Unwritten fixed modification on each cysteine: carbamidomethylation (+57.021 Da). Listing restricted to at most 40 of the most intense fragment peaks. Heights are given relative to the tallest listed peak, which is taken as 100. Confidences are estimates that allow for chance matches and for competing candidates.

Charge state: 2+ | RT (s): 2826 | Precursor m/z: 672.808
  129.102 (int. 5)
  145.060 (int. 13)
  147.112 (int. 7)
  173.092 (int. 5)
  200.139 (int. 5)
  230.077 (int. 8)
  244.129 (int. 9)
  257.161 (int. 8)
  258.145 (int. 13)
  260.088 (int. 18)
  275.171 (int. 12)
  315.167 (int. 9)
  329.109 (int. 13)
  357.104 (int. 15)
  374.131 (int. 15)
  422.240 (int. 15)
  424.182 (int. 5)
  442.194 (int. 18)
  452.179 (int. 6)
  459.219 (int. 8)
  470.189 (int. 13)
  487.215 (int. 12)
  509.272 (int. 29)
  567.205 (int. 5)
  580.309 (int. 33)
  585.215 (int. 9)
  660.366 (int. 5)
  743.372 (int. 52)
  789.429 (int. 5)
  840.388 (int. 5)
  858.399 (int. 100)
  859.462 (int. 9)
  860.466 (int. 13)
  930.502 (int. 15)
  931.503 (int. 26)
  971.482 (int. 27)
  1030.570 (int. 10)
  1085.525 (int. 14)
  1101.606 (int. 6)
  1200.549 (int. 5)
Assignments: y1 at 147.112; y2 at 275.171; y3 at 422.240; y4 at 509.272; y5 at 580.309; y6 at 743.372; y7 at 858.399; y8 at 971.482; y9 at 1085.525; y10 at 1200.549; b2 at 145.060; b3 at 260.088; b4 at 374.131; b5 at 487.215; y1-H2O at 129.102; y2-H2O at 257.161; y2-NH3 at 258.145; y7-H2O at 840.388; b4-NH3 at 357.104; b5-NH3 at 470.189; b6-NH3 at 585.215; a5 at 459.219; int. DN at 230.077
Leading candidate: SGDNLDYASFQK, secure, 99%
Elemental formula: C58H85N15O22; Explained intensity: 73%; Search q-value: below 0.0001; Species: Toxoplasma gondii; Observed mass: 1343.601 Da; Residues whose order the peaks leave open: S1-G2

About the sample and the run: Species: Toxoplasma gondii ME49. Recorded for this sample: strain: ME49; extract: in-gel tryptic digest. Digest: trypsin. Spectrometer: Orbitrap Eclipse.